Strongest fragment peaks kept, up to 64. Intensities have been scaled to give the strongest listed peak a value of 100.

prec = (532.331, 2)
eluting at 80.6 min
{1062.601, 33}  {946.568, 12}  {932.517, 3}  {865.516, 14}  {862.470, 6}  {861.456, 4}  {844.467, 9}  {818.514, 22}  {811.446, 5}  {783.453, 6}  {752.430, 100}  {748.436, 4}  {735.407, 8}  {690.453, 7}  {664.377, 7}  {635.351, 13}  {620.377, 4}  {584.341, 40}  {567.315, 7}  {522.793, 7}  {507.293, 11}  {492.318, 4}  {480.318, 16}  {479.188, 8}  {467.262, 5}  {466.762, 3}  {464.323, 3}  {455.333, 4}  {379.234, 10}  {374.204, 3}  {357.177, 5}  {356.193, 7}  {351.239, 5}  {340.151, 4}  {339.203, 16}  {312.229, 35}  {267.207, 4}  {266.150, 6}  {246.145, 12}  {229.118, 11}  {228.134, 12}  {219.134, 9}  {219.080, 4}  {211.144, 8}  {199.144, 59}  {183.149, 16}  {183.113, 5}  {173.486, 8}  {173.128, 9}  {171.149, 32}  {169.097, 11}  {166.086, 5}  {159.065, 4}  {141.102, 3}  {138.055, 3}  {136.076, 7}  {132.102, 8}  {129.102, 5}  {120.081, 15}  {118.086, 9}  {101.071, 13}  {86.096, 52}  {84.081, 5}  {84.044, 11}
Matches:
* VVIPAPIQQV 0.99
Mods: none
Molecular formula: C50H86N12O13
Intensity explained: 74%
Cleavages seen: 6 of 9
Stretches of unproven order: P4-A5, P6-I7
Fragment ions:
mz,ion
118.086,y1+
246.145,y2+
374.204,y3+
584.341,y5+
752.430,y7+
865.516,y8+
199.144,b2+
312.229,b3+
480.318,b5+
690.453,b7+
818.514,b8+
946.568,b9+
228.134,y2-H2O+
229.118,y2-NH3+
356.193,y3-H2O+
357.177,y3-NH3+
567.315,y5-NH3+
735.407,y7-NH3+
171.149,a2+
141.102,int. PA-CO
169.097,int. PA
183.149,int. IP-CO
211.144,int. IP
266.150,int. PAP
339.203,int. PIQ
379.234,int. IPAP
467.262,int. PIQQ
507.293,int. PAPIQ
635.351,int. PAPIQQ
84.044,immonium Q-NH3
86.096,immonium L/I
101.071,immonium Q

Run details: Sample source (organism): Homo sapiens. Conditions of this sample: run type: fraction series; strain: SK-N-MC expressing HLA-A*02:01; material: cells; health: Ewing sarcoma; treatment: untreated; extract: HLA class I peptides (bb7.2 immunoprecipitation); fraction: 1. The peptides were measured without protease digestion. Instrument used: Orbitrap Fusion.